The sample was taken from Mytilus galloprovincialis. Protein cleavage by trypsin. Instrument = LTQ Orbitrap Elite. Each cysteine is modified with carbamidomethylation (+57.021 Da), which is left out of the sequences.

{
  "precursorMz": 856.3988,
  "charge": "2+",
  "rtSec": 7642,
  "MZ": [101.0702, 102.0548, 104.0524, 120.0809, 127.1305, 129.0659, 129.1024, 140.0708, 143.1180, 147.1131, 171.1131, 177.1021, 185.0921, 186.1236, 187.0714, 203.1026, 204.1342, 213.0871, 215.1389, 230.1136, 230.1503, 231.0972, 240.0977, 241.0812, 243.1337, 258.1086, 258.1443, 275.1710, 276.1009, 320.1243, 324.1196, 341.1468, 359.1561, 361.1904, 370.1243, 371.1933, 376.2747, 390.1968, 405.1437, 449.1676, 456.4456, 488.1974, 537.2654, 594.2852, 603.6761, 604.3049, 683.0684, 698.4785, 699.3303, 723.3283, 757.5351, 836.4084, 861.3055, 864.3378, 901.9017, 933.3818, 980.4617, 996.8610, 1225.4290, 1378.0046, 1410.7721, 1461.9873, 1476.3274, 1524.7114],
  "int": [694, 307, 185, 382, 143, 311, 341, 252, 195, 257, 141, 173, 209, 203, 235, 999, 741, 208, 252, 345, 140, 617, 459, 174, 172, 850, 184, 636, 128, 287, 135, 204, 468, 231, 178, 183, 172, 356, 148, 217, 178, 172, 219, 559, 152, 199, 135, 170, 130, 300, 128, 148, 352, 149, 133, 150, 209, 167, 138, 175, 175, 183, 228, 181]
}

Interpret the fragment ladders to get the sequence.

The neutral mass calculated from the precursor m/z 856.3988 and charge 2+ is 1710.783 Da.

y series (read from the C-terminus; start 19.018, water plus a proton):
y1 147.1131: +128.0953 = K
y2 204.1342: +57.0211 = G
y3 275.1710: +71.0368 = A
y4 390.1968: +115.0258 = D
y5 537.2654: +147.0686 = F
y6 594.2852: +57.0198 = G
y7 723.3283: +129.0431 = E
y8 836.4084: +113.0801 = L/I
y10 980.4617: +144.0533 = a gap that fits G + S (order open)
Spacing between the final y ion and MH+: 731.33 = a gap, not read here

Reading from the N-terminal end, the b series starts at a proton (1.007):
b2 231.0972: +230.0899 = a gap that fits E + T, or M + V (order open)
b3 359.1561: +128.0589 = Q
b4 488.1974: +129.0413 = E

Between the cleavages of b 488.1974 and y 980.4617, by the precursor mass: 244.14 = a gap that fits F + P, or L/I + M (order open)

Putting the steps together: <230.0899>QE<244.14><144.0533>LEGFDAGK. This is not a full sequence. Read L as L or I.

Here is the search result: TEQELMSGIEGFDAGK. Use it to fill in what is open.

TE weighs 230.090, for the gap of 230.0899.
LM weighs 244.125, for the gap of 244.14.
SG weighs 144.053, for the gap of 144.0533.
Its calculated mass is 1710.777 Da, and the precursor gives 1710.783.

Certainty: 0.99
Fragment assignments: y1 = 147.1131, y2 = 204.1342, y3 = 275.1710, y4 = 390.1968, y5 = 537.2654, y6 = 594.2852, y7 = 723.3283, y8 = 836.4084, y10 = 980.4617, b2 = 231.0972, b3 = 359.1561, b4 = 488.1974, y1-H2O = 129.1024, y2-H2O = 186.1236, y3-NH3 = 258.1443, b2-H2O = 213.0871, b3-H2O = 341.1468, a2 = 203.1026, int. MSG = 276.1009, int. GFD = 320.1243, int. QEL = 371.1933, int. EGFD = 449.1676, immonium Q = 101.0702, immonium E = 102.0548, immonium M = 104.0524, immonium F = 120.0809